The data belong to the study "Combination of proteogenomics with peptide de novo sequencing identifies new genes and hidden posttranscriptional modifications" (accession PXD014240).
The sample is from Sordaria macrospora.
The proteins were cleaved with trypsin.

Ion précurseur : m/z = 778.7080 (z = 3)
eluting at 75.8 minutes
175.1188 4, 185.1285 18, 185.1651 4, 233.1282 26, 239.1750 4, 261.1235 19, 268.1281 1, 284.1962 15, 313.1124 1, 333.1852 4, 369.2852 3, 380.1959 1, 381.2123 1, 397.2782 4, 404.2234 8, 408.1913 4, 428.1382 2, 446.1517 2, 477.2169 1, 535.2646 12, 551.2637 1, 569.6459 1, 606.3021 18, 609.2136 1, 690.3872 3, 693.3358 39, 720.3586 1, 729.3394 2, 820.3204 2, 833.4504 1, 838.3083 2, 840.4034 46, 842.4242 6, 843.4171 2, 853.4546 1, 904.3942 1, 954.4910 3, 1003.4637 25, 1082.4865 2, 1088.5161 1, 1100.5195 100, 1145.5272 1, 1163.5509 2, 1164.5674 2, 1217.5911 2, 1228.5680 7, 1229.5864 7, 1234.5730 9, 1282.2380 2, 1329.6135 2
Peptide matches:
#1 IAVIGGSEDYTGAPYFSAMASAR | firm
Modifications: none
Error: +1.0 ppm
Intensity explained: 87%
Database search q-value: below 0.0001
Observed mass: 2333.102 Da
Stretches of unproven order: I1-A2, G5-D9, S21-A22
What each peak is:
175.1188 → y1+
185.1285 → b2+
233.1282 → internal-PY-CO
261.1235 → internal-PY
284.1962 → b3+
333.1852 → y3+
369.2852 → a4+
397.2782 → b4+
404.2234 → y4+
408.1913 → internal-PYF
535.2646 → y5+
606.3021 → y6+
693.3358 → y7+
840.4034 → y8+
842.4242 → b9+
1003.4637 → y9+
1088.5161 → b11-H2O+
1100.5195 → y10+
1145.5272 → b12-H2O+
1163.5509 → b12+
1228.5680 → y12+
1234.5730 → b13+
1329.6135 → y13+